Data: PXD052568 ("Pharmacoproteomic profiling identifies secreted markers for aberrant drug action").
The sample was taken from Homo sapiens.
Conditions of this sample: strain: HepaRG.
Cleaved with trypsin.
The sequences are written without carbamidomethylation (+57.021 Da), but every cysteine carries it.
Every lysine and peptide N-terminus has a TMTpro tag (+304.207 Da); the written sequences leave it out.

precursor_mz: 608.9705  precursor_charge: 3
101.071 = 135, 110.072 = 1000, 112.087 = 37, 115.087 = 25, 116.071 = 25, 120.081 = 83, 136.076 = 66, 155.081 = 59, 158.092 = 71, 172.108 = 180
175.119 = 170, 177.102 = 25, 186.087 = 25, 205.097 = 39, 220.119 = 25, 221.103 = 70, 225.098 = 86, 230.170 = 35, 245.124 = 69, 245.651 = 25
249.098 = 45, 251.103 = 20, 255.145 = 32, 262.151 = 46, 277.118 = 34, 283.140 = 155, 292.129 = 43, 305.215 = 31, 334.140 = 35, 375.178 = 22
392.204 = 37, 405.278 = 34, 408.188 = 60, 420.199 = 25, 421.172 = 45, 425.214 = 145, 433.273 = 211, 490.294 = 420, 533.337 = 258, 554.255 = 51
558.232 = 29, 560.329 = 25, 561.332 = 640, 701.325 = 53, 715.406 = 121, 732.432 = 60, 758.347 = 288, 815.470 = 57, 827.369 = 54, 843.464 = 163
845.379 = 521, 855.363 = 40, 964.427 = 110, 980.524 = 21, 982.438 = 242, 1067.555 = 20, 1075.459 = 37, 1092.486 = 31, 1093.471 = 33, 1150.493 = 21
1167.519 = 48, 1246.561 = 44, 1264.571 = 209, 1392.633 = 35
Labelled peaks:
ion	m/z
y1 +R	175.12
y2 +S	262.15
y3 +Y	425.21
y4 +E	554.26
y5 +F	701.33
y6 +G	758.35
y7 +S	845.38
y8 +H	982.44
y10 +GQ	1167.52
y11 +P	1264.57
y13 +GA	1392.63
b1 +Q	433.27
b2 +G	490.29
b3 +A	561.33
b5 +PG	715.41
b6 +Q	843.46
b7 +H	980.52
b8 +S	1067.56
y1-NH3	158.09
y2-NH3	245.12
y3-NH3	408.19
y7-H2O	827.37
y8-H2O	964.43
y9-H2O	1092.49
y9-NH3	1093.47
y10-NH3	1150.49
y11-H2O	1246.56
a1	405.28
a3	533.34
a6	815.47
int PG	155.08
int GF-CO	177.10
int GQ	186.09
int GF	205.10
int HS	225.10
int YS	251.10
int FE	277.12
int PGQ	283.14
int SGF	292.13
int GFE	334.14
int PGQH	420.20
int SGFE	421.17
immonium Q	101.07
immonium H	110.07
immonium R-NH3	112.09
immonium F	120.08
immonium Y	136.08
intact tag	305.22
Proposed peptide: QGAPGQHSGFEYSR
Certainty: very high, 99%
Modified residues: only the fixed ones; Elemental formula: C73[13C]7H118N22[15N]2O25; Intensity explained: 90%; Species: Homo sapiens; Observed mass: 1823.890 Da; Order taken from the database: none